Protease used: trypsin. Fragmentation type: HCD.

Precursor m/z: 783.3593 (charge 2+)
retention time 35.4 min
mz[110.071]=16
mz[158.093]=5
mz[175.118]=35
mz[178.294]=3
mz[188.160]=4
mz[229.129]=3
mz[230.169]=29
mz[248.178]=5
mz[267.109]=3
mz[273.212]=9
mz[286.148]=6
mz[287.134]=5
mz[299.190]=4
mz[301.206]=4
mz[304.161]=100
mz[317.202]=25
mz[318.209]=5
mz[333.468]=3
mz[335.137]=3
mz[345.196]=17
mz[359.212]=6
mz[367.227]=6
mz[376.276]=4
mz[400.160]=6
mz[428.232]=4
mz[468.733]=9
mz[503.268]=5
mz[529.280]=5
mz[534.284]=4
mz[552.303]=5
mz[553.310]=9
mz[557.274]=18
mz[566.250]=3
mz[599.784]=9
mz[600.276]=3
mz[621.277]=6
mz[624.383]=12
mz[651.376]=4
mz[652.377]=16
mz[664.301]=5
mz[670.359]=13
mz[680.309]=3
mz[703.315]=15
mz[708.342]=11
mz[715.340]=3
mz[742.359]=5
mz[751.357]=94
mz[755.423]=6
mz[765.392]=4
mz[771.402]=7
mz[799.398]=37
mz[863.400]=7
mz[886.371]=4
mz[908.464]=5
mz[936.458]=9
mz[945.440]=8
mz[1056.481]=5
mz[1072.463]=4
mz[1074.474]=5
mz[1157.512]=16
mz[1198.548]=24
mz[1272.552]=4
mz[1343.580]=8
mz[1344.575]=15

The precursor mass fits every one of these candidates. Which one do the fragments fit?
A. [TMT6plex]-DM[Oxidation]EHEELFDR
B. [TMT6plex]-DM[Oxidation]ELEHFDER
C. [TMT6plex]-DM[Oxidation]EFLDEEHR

The answer is [TMT6plex]-DM[Oxidation]ELEHFDER, option B. The b and y ions that match come to 5 for A, 9 for B and 5 for C.

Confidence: confident
Ions assigned: y2 = 304.161; precursor-CH4SO++ = 751.357; b5-CH4SO = 799.398; y1 = 175.118; tag ion = 230.169; a1 = 317.202; b8-CH4SO = 1198.548; b3-CH4SO = 557.274; b1 = 345.196; imm(H) = 110.071; y9-CH4SO = 1157.512; y5 = 703.315; b4-CH4SO = 670.359; b6-CH4SO = 936.458; y7 = 945.440; b5 = 863.400; y2-H2O = 286.148; int. HFD = 400.160; b3 = 621.277; y8 = 1074.474; y8-H2O = 1056.481; y1-NH3 = 158.093; y2-NH3 = 287.134; b2-CH4SO = 428.232; y4 = 566.250